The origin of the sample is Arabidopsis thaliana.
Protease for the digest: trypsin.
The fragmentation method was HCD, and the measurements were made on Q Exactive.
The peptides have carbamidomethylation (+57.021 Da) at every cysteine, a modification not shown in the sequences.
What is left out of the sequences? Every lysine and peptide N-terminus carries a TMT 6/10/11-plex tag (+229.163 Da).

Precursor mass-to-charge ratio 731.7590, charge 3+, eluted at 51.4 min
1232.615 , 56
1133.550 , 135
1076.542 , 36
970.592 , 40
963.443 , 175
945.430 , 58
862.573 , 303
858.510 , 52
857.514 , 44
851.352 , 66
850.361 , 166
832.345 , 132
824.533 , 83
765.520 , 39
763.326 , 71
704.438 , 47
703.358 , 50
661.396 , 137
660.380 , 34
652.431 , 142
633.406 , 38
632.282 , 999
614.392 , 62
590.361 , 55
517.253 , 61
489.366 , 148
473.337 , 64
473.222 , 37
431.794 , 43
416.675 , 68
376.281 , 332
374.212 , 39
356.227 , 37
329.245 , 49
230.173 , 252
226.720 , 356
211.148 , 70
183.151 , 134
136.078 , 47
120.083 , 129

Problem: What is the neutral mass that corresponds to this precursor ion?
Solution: Computed: 2192.255 Da. Method: (m/z − 1.00728) × 3.

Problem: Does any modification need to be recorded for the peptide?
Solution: None to report.

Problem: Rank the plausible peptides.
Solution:
  DECESILGVVPLYLK 99%

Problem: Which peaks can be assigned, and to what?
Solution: 136.078 (imm. Y) | 230.173 (whole tag) | 374.212 (internal PLY) | 376.281 (y(1)) | 431.794 (y(5)^2+) | 489.366 (y(2)) | 652.431 (y(3)) | 763.326 (b(4)) | 765.520 (y(4)) | 832.345 (b(5)-18) | 850.361 (b(5)) | 851.352 (b(5) iso1) | 862.573 (y(5)) | 945.430 (b(6)-18) | 963.443 (b(6)) | 1076.542 (b(7)) | 1133.550 (b(8)) | 1232.615 (b(9))

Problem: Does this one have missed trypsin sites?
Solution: None present.

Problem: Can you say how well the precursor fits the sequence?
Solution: From the calculated m/z, 731.7462, an error of +17.5 ppm follows.

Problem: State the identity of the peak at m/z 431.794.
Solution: m/z 431.794 corresponds to y(5)^2+, i.e. the last 5 residues (PLYLK), charge 2+.

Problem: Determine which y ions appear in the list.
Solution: y1, y2, y3, y4 and y5.